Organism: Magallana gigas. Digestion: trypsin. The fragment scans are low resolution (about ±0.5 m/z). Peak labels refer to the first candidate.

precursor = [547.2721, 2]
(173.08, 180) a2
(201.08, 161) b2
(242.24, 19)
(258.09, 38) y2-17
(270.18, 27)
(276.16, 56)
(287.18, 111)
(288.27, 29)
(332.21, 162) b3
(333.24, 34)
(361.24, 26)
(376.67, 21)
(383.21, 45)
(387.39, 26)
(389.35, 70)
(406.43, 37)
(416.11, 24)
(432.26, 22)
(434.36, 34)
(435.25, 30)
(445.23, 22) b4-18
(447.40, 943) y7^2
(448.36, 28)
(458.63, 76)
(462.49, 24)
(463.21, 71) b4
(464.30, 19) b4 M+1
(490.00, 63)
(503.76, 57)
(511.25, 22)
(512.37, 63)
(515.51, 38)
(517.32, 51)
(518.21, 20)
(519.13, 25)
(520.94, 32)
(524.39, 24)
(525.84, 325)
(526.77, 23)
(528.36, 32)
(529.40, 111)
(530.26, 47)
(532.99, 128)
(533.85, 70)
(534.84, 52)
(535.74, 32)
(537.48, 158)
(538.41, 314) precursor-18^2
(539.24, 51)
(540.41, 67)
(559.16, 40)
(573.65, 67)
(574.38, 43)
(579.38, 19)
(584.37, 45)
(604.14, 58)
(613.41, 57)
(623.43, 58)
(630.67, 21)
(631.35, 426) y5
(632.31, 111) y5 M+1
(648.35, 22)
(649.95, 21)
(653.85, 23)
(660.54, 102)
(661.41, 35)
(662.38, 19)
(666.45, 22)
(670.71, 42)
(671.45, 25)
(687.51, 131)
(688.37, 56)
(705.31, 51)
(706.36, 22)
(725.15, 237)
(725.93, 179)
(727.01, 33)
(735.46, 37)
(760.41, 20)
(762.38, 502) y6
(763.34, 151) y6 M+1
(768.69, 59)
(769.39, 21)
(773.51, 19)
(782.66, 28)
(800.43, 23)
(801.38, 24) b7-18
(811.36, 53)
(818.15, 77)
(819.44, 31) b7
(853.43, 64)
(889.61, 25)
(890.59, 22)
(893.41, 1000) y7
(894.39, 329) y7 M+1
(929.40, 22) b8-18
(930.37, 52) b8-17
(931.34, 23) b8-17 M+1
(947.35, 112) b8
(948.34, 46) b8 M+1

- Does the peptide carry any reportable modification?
  No modifications to list.

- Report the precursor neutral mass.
  1092.530 Da, i.e. (m/z − 1.00728) × 2.

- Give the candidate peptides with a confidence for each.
  EAMMKDLQK
ID confidence: very high

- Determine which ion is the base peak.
  The ion y7 accounts for m/z 893.41: the last 7 residues (MMKDLQK), charge 1+.